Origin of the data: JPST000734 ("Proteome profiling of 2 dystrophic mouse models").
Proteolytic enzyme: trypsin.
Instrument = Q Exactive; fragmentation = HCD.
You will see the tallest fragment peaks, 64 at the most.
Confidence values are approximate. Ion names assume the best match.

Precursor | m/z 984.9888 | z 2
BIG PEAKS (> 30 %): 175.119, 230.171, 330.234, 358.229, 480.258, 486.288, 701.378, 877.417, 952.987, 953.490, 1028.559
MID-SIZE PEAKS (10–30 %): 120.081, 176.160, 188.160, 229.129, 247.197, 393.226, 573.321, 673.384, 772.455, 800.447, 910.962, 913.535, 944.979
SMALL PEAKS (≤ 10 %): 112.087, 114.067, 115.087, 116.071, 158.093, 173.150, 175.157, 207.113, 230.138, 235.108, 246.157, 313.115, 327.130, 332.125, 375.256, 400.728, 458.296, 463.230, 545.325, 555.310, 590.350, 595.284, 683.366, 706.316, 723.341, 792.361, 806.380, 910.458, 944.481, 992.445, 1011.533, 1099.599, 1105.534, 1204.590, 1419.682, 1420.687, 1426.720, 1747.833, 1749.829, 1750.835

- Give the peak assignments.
  112.087 R-NH3 immonium | 120.081 F immonium | 158.093 y1-NH3 | 175.119 y1 | 207.113 internal SF-CO | 229.129 y2-NH3 | 230.171 cleaved tag | 235.108 internal SF | 246.157 y2 | 330.234 a1 | 358.229 b1 | 393.226 y3 | 458.296 a2 | 463.230 y4-NH3 | 480.258 y4 | 486.288 b2 | 545.325 a3 | 555.310 b3-H2O | 573.321 b3 | 595.284 y5 | 673.384 a4 | 683.366 b4-H2O | 701.378 b4 | 706.316 y6-NH3 | 723.341 y6 | 772.455 a5 | 800.447 b5 | 806.380 y14 2+ | 877.417 y8-CH4SO | 913.535 b6 | 952.987 precursor-CH4SO 2+ | 953.490 precursor-CH4SO 2+ isotope | 992.445 y9-CH4SO | 1011.533 b7-NH3 | 1028.559 b7 | 1099.599 b8 | 1105.534 y10-CH4SO | 1204.590 y11-CH4SO | 1419.682 y13-CH4SO | 1420.687 y13-CH4SO isotope

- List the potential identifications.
  [+229.1629]-QQSQVLDAM[+15.9949]QDSFAR
Conf.: 99%
Alternative assignments: -

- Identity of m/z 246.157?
  m/z 246.157 is y2: the last 2 residues (AR), charge 1+.

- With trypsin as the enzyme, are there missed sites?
  No.

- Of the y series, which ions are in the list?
  y1, y2, y3, y4, y5, y6 and y14.